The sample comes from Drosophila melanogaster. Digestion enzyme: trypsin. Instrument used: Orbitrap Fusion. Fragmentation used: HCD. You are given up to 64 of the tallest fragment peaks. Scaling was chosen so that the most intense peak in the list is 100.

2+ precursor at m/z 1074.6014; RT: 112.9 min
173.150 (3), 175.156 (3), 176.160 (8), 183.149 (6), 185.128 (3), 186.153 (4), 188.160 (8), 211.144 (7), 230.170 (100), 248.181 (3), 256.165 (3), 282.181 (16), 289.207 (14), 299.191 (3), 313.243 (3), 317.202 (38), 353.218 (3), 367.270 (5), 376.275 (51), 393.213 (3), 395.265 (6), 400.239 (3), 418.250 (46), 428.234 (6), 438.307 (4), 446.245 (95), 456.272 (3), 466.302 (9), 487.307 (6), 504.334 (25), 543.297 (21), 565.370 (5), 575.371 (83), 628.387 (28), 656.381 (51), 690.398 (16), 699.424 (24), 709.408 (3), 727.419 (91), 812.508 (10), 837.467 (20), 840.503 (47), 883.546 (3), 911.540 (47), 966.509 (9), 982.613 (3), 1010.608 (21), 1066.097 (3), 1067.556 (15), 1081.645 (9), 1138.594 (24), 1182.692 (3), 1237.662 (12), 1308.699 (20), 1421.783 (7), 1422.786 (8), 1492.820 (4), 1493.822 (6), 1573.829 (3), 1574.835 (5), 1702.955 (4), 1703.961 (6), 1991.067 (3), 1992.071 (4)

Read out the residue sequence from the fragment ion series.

Neutral precursor mass: 2147.188 Da, from m/z 1074.6014 at charge 2+.

In the y series, reading runs from the C-terminus and begins at water plus a proton (19.018):
y1 376.275: +357.257 = K(+229.16)
y2 504.334: +128.059 = Q
y3 575.371: +71.037 = A
y4 690.398: +115.027 = D
y5 837.467: +147.069 = F
y6 966.509: +129.042 = E
y7 1067.556: +101.047 = T
y8 1138.594: +71.038 = A
y9 1237.662: +99.068 = V
y10 1308.699: +71.037 = A
y11 1421.783: +113.084 = L/I
y12 1492.820: +71.037 = A
y14 1702.955: +210.135 = maybe L/I + P; order not shown
From the last y ion to the intact peptide (MH+): 445.24 = maybe C + L/I, or D + T, or E + S, after taking off the terminal +229.16; order not shown

b ladder, read from the N-terminal end, beginning with a proton (1.007):
b1 317.202: +316.195 = S with the terminal +229.16
b2 446.245: +129.043 = E
b3 543.297: +97.052 = P
b4 656.381: +113.084 = L/I
b5 727.419: +71.038 = A
b6 840.503: +113.084 = L/I
b7 911.540: +71.037 = A
b8 1010.608: +99.068 = V
b9 1081.645: +71.037 = A
b10 1182.692: +101.047 = T
b? 1573.829: +391.137 = a stretch of undetermined residues
(MH+ - H2O) less the final b ion: 556.36 = a stretch of undetermined residues

The peptide matched here is (tmt)-SEPLAIAVATEFDAQK(tmt); its mass is calculated as 2147.188 Da. Note that the steps do not separate L from I.

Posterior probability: 99%
Assigned peaks:
| m/z | ion |
|---|---|
| 376.275 | y1 |
| 504.334 | y2 |
| 575.371 | y3 |
| 690.398 | y4 |
| 837.467 | y5 |
| 966.509 | y6 |
| 1067.556 | y7 |
| 1138.594 | y8 |
| 1237.662 | y9 |
| 1308.699 | y10 |
| 1421.783 | y11 |
| 1492.820 | y12 |
| 1702.955 | y14 |
| 317.202 | b1 |
| 446.245 | b2 |
| 543.297 | b3 |
| 656.381 | b4 |
| 727.419 | b5 |
| 840.503 | b6 |
| 911.540 | b7 |
| 1010.608 | b8 |
| 1081.645 | b9 |
| 1182.692 | b10 |
| 1573.829 | b13 |
| 487.307 | y2-NH3 |
| 428.234 | b2-H2O |
| 709.408 | b5-H2O |
| 289.207 | a1 |
| 418.250 | a2 |
| 628.387 | a4 |
| 699.424 | a5 |
| 812.508 | a6 |
| 883.546 | a7 |
| 982.613 | a8 |
| 1066.097 | precursor-NH3++ |
| 183.149 | internal-PL-CO |
| 185.128 | internal-LA |
| 211.144 | internal-PL |
| 256.165 | internal-AIA |
| 282.181 | internal-PLA |
| 395.265 | internal-PLAI |
| 466.302 | internal-PLAIA |
| 565.370 | internal-PLAIAV |
| 230.170 | intact tag |
| 1422.786 | y11 M+1 |
| 1493.822 | y12 M+1 |
| 1574.835 | b13 M+1 |
| 1703.961 | y14 M+1 |